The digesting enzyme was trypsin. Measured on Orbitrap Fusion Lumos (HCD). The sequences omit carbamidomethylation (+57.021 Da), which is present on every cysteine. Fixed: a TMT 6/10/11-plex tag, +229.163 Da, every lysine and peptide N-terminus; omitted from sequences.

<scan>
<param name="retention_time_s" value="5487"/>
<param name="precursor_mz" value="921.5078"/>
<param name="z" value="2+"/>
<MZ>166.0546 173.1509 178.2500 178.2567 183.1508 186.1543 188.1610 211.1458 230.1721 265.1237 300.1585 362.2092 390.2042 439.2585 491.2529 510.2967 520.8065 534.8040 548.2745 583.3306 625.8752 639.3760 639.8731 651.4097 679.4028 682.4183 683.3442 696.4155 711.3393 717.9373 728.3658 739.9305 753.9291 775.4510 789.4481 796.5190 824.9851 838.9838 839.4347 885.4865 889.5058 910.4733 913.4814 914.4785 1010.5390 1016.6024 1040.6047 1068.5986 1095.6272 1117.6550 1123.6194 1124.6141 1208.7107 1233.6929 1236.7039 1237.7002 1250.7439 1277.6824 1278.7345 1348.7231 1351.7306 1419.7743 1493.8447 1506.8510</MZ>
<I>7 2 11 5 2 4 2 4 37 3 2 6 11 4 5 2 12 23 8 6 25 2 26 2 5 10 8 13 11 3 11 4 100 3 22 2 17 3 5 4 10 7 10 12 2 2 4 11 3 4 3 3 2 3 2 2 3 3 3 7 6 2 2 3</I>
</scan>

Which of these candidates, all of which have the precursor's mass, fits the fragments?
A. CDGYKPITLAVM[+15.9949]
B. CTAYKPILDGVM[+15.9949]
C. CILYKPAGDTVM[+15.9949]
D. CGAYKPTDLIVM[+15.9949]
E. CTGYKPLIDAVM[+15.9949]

Answer: E

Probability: 0.99
Ion assignments: 166.0546 (y1), 183.1508 (int PL-28), 211.1458 (int PL), 230.1721 (intact tag), 265.1237 (y2), 300.1585 (int IDA), 362.2092 (a1), 390.2042 (b1), 439.2585 (int PLID), 491.2529 (b2), 510.2967 (int PLIDA), 548.2745 (b3), 583.3306 (b6^2+), 639.8731 (b7^2+), 679.4028 (int TGYK), 683.3442 (a4), 696.4155 (b8^2+), 711.3393 (b4), 753.9291 (b9^2+), 789.4481 (b10^2+), 838.9838 (b11^2+), 889.5058 (precursor-64^2+), 1040.6047 (a5), 1068.5986 (b5), 1250.7439 (a7), 1278.7345 (b7), 1506.8510 (b9)